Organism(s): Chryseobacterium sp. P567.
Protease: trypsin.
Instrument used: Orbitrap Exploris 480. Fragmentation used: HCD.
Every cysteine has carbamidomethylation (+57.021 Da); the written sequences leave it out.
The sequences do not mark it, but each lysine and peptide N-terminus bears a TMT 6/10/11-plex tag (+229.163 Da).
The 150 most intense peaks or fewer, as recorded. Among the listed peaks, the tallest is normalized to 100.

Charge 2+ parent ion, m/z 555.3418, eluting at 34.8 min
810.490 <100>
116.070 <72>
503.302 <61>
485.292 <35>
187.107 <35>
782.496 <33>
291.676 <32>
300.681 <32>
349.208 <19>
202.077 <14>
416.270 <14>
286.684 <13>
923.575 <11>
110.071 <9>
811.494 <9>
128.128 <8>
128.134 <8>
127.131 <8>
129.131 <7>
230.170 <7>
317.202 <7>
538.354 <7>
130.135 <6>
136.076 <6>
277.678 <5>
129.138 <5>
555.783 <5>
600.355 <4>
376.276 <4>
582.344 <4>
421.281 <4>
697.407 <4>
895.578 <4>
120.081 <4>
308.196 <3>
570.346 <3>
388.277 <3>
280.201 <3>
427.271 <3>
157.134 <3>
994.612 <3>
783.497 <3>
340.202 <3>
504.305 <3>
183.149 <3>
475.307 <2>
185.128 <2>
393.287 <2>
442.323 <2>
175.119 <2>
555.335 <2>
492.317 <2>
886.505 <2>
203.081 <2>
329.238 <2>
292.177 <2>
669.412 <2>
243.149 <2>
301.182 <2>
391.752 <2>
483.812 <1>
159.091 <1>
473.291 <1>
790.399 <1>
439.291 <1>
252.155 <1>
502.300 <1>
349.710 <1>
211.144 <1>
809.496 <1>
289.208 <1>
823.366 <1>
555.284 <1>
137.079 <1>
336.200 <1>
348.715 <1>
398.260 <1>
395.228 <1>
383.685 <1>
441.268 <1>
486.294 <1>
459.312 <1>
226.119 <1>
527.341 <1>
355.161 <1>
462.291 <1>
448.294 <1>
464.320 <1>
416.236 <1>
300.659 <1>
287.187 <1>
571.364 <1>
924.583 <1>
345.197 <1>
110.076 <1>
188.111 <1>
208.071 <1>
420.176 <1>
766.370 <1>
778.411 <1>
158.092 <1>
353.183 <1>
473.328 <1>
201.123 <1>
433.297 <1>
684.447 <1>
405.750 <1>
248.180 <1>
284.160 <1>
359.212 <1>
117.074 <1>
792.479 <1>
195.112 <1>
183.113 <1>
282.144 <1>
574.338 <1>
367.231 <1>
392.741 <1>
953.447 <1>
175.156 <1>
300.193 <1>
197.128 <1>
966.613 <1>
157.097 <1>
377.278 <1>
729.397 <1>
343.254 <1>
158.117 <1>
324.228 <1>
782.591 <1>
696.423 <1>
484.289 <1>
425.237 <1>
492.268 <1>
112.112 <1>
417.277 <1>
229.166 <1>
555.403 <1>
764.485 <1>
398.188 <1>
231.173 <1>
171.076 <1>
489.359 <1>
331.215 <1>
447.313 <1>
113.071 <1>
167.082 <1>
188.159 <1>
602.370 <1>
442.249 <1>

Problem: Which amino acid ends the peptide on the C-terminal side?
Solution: It is proline (P).

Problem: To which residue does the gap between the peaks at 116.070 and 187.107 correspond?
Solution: Delta = 71.037; match: alanine (A) (residue mass 71.037).

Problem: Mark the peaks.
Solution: 116.07 -> y1 +P; 187.11 -> y2 +A; 300.19 -> y3 +I; 317.20 -> b1 +S; 416.27 -> b2 +V; 503.30 -> b3 +S; 600.36 -> b4 +P; 697.41 -> b5 +P; 810.49 -> b6 +I; 923.58 -> b7 +I; 994.61 -> b8 +A; 398.26 -> b2-H2O; 485.29 -> b3-H2O; 582.34 -> b4-H2O; 792.48 -> b6-H2O; 289.21 -> a1; 388.28 -> a2; 475.31 -> a3; 669.41 -> a5; 782.50 -> a6; 895.58 -> a7; 966.61 -> a8; 157.13 -> int(IA-CO); 183.15 -> int(PI-CO); 185.13 -> int(IA); 195.11 -> int(PP); 211.14 -> int(PI); 282.14 -> int(SPP); 284.16 -> int(VSP); 308.20 -> int(PPI); 324.23 -> int(PII); 395.23 -> int(SPPI); 421.28 -> int(PPII); 492.32 -> int(PPIIA); 230.17 -> intact tag; 127.13 -> reporter ion; 128.13 -> reporter ion; 128.13 -> reporter ion; 129.13 -> reporter ion; 129.14 -> reporter ion; 130.14 -> reporter ion; 117.07 -> y1 M+1; 188.11 -> y2 M+1; 231.17 -> intact tag M+1; 417.28 -> b2 M+1; 486.29 -> b3-H2O M+1; 504.31 -> b3 M+1; 783.50 -> a6 M+1; 811.49 -> b6 M+1; 924.58 -> b7 M+1

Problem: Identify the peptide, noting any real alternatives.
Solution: SVSPPIIAP
Est. probability: 99%

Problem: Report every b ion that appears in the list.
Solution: b1, b2, b3, b4, b5, b6, b7 and b8.